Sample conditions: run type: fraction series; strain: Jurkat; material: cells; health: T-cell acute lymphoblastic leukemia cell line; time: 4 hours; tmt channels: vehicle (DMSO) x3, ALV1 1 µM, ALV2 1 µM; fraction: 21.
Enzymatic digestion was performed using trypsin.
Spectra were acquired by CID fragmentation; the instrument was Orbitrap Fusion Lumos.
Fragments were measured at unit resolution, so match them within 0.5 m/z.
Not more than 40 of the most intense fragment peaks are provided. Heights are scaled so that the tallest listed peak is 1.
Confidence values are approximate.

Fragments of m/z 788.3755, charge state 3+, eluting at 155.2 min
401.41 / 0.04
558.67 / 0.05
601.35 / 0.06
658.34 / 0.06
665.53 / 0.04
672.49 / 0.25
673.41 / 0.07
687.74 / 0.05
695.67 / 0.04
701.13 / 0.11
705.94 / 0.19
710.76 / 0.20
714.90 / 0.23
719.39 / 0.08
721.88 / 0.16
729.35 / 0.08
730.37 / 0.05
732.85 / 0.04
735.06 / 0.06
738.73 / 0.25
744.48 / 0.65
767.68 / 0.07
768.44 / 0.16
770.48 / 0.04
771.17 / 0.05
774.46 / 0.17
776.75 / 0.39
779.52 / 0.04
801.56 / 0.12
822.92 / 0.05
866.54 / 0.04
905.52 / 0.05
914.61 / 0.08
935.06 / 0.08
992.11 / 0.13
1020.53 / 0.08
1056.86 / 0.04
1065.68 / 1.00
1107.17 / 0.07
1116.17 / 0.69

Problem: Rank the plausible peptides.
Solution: (tmt)-EGSGIGAIDSNLDWSHNFTN
Est. probability: 99%

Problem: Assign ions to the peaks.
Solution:
| m/z | ion |
|---|---|
| 719.39 | y6 |
| 905.52 | y7 |
| 1020.53 | y8 |
| 801.56 | b7 |
| 914.61 | b8 |
| 672.49 | b12^2+ |
| 822.92 | b14^2+ |
| 866.54 | b15^2+ |
| 935.06 | b16^2+ |
| 992.11 | b17^2+ |
| 1065.68 | b18^2+ |
| 1116.17 | b19^2+ |
| 1107.17 | b19-H2O^2+ |

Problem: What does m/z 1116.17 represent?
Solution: Peak m/z 1116.17 -> b19^2+: the first 19 residues (EGSGIGAIDSNLDWSHNFT), charge 2+.

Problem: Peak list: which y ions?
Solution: y6, y7 and y8.